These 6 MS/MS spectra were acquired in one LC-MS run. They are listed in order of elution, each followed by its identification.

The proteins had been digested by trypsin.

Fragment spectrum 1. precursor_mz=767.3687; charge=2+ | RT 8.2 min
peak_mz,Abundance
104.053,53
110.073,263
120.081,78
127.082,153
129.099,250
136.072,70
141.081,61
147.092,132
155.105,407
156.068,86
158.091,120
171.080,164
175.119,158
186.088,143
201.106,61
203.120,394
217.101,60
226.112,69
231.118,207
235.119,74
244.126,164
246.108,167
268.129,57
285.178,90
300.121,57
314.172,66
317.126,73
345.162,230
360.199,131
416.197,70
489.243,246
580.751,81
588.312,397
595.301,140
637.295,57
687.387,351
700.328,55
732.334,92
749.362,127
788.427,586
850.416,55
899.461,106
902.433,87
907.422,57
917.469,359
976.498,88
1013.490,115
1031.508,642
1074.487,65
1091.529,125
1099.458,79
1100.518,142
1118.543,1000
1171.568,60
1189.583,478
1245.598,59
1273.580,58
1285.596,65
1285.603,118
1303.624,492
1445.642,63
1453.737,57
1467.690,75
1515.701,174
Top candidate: VMNASNETVVENAR
Confidence: 0.99
Lower-ranked matches: nothing close
Calculated mass: 1532.7253 Da
Mass error: -1.6 ppm
Stretches of unproven order: V1-M2, N12-A13
Assigned peaks: 104.053 Imm-M | 158.091 y1-NH3 | 175.119 y1 | 186.088 internal NA | 203.120 a2 | 231.118 b2 | 317.126 internal MNA | 345.162 b3 | 360.199 y3 | 416.197 b4 | 489.243 y4 | 588.312 y5 | 595.301 y11++ | 687.387 y6 | 788.427 y7 | 899.461 y8-H2O | 917.469 y8 | 1031.508 y9 | 1118.543 y10 | 1171.568 y11-H2O | 1189.583 y11 | 1285.603 y12-H2O | 1303.624 y12

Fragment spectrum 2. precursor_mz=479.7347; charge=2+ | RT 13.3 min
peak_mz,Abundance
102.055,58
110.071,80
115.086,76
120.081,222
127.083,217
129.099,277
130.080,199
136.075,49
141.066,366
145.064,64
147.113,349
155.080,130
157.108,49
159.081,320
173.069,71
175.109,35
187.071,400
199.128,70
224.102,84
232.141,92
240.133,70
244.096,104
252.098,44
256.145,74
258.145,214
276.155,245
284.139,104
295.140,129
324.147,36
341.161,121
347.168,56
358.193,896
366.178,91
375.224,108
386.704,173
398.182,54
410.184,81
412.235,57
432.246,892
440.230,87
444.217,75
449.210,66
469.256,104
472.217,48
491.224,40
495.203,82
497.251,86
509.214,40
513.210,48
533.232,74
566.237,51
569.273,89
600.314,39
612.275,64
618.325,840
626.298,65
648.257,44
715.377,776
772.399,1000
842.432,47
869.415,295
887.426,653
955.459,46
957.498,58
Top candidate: ADGPWGVEK
Confidence: 0.99
Lower-ranked matches: nothing close
Calculated mass: 957.4556 Da
Mass error: -0.8 ppm
Stretches of unproven order: none
Assigned peaks: 102.055 Imm-E | 147.113 y1 | 155.080 internal GP | 187.071 b2 | 244.096 b3 | 256.145 internal PW-CO | 258.145 y2-H2O | 276.155 y2 | 284.139 internal PW | 341.161 internal GPW | 358.193 y6++ | 375.224 y3 | 386.704 y7++ | 398.182 internal GPWG | 432.246 y4 | 440.230 internal PWGV | 444.217 y8++ | 472.217 internal WGVE | 509.214 b5-H2O | 566.237 b6-H2O | 569.273 internal PWGVE | 600.314 y5-H2O | 618.325 y5 | 715.377 y6 | 772.399 y7 | 869.415 y8-H2O | 887.426 y8

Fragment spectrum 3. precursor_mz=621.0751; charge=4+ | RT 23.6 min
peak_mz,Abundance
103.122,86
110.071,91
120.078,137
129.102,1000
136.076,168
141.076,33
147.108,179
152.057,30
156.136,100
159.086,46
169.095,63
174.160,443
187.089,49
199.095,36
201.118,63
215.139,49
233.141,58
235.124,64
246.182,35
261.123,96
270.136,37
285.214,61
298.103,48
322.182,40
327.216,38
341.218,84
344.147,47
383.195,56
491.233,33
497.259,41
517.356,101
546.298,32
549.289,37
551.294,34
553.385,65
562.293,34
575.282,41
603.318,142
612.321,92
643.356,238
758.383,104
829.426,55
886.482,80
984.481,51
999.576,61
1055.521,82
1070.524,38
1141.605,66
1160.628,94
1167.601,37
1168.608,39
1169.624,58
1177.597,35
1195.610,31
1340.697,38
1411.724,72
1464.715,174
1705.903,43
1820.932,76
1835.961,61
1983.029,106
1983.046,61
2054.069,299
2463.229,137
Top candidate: QGEIAFEERPVPEIKDPHYVK
Confidence: 0.90
Lower-ranked matches: nothing close
Calculated mass: 2480.2700 Da
Mass error: +0.5 ppm
Stretches of unproven order: Q1-I4, E7-I14, H18-Y19, V20-K21
Assigned peaks: 110.071 Imm-H | 120.078 Imm-F | 129.102 y1-H2O | 136.076 Imm-Y | 246.182 y2 | 298.103 b3-NH3 | 322.182 y5++ | 546.298 y4 | 643.356 y5 | 758.383 y6 | 886.482 y7 | 1168.608 y20-NH3++ | 1464.715 b13-H2O | 1705.903 b15-H2O | 1820.932 b16-H2O | 1835.961 y15 | 1983.029 y16 | 2054.069 y17

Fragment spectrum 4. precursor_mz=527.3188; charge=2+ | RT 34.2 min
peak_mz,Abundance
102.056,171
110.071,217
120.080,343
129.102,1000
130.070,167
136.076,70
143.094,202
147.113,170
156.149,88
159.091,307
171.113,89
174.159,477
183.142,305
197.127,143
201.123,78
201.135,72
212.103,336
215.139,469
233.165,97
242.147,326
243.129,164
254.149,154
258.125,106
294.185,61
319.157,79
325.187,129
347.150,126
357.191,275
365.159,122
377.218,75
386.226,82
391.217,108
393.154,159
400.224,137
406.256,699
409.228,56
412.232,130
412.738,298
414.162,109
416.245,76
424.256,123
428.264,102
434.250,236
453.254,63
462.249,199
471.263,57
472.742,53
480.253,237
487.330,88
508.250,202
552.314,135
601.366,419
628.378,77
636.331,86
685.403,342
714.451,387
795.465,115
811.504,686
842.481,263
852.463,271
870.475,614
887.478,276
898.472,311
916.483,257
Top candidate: LEPLNVQLK
Confidence: 0.98
Lower-ranked matches: nothing close
Calculated mass: 1052.6230 Da
Mass error: +0.0 ppm
Stretches of unproven order: L1-E2, N5-L8
Assigned peaks: 102.056 Imm-E | 129.102 y1-H2O | 147.113 y1 | 215.139 a2 | 325.187 internal PLN | 406.256 y7++ | 424.256 internal PLNV | 552.314 internal PLNVQ | 601.366 y5 | 714.451 y6 | 811.504 y7

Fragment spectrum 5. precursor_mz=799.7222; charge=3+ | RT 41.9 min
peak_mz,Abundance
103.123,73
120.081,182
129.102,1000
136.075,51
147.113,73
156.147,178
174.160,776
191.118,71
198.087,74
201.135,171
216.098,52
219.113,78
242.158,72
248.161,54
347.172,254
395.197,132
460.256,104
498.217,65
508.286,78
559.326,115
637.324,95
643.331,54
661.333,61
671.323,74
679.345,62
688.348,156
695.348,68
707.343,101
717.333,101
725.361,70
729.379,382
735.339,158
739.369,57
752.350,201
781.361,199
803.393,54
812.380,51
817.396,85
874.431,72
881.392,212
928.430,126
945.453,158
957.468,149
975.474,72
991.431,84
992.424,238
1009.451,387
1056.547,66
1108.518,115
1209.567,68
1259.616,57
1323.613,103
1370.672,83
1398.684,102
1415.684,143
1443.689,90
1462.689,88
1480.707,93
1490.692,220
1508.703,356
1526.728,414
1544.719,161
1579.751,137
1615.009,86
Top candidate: FAQLVEDATVNTVQEDEIM(ox)TK
Confidence: 0.99
Lower-ranked matches: nothing close
Calculated mass: 2396.1417 Da
Mass error: +1.3 ppm
Stretches of unproven order: F1-A2, E6-D7
Assigned peaks: 120.081 Imm-F | 129.102 y1-H2O | 147.113 y1 | 191.118 a2 | 219.113 b2 | 248.161 y2 | 347.172 b3 | 395.197 y3 | 460.256 b4 | 508.286 y4 | 559.326 b5 | 637.324 y5 | 688.348 y6-CH4SO | 752.350 y6 | 803.393 b7 | 817.396 y7-CH4SO | 874.431 b8 | 881.392 y7 | 945.453 y8-CH4SO | 957.468 b9-H2O | 975.474 b9 | 992.424 y8-NH3 | 1009.451 y8 | 1108.518 y9 | 1209.567 y10 | 1259.616 y11-CH4SO | 1323.613 y11

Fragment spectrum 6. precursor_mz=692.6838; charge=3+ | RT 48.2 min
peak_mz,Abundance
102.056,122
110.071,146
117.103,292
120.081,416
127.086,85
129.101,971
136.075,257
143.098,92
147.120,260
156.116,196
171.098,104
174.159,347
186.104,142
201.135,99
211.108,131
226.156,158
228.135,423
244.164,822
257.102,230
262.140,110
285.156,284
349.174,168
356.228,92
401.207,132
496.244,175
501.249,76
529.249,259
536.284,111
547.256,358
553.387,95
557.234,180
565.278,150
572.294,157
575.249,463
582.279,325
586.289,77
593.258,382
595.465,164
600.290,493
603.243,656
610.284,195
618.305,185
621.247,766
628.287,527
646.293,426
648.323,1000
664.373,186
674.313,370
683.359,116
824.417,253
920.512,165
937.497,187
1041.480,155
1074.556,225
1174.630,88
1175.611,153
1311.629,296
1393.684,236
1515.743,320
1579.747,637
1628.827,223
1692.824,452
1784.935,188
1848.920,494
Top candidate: VQGVIGEAM(ox)THINTLFSDK
Confidence: 0.99
Lower-ranked matches: nothing close
Calculated mass: 2075.0357 Da
Mass error: -3.0 ppm
Stretches of unproven order: V1-Q2, G6-E7, A8-M9, N13-L15, D18-K19
Assigned peaks: 102.056 Imm-E | 110.071 Imm-H | 120.081 Imm-F | 211.108 b2-NH3 | 228.135 b2 | 262.140 y2 | 285.156 b3 | 349.174 y3 | 496.244 y4 | 618.305 b12-NH3++ | 824.417 y7 | 937.497 y8 | 1074.556 y9 | 1175.611 y10 | 1393.684 y12 | 1515.743 y14-CH4SO | 1579.747 y14 | 1628.827 y15-CH4SO | 1692.824 y15 | 1848.920 y17